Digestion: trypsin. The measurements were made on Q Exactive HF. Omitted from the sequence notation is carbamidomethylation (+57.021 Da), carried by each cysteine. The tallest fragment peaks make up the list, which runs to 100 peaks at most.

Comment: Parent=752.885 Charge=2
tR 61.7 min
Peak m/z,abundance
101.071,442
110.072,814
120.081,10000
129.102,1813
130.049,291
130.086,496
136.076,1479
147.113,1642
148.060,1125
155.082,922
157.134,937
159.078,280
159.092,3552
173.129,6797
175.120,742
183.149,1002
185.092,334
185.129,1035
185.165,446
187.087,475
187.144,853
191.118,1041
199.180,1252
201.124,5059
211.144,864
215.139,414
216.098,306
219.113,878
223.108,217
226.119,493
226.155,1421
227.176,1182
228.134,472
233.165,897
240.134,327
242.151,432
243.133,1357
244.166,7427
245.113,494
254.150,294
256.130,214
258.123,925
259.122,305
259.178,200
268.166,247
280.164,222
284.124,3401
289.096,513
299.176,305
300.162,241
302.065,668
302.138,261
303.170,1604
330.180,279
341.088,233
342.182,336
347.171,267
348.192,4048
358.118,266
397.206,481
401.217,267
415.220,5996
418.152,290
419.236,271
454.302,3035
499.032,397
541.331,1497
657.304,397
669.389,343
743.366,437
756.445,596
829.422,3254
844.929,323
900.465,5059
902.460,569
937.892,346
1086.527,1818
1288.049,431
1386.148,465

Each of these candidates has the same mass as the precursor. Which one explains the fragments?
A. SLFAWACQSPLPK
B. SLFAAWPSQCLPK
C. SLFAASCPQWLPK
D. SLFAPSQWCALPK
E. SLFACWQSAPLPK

A fits best.

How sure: 0.99
Interpreted peaks: y1 = 147.11; y2 = 244.17; y4 = 454.30; y5 = 541.33; y6 = 669.39; y7 = 829.42; y7 2+ = 415.22; y8 = 900.47; y9 = 1086.53; b2 = 201.12; b3 = 348.19; b4 = 419.24; y1-H2O = 129.10; y1-NH3 = 130.09; y2-H2O = 226.16; b3-H2O = 330.18; b4-H2O = 401.22; a2 = 173.13; internal PL-CO = 183.15; internal SP = 185.09; internal FA-CO = 191.12; internal PL = 211.14; internal QS = 216.10; internal FA = 219.11; internal AW = 258.12; internal CQ = 289.10; internal WAC = 418.15; Q immonium = 101.07; F immonium = 120.08; W immonium = 159.09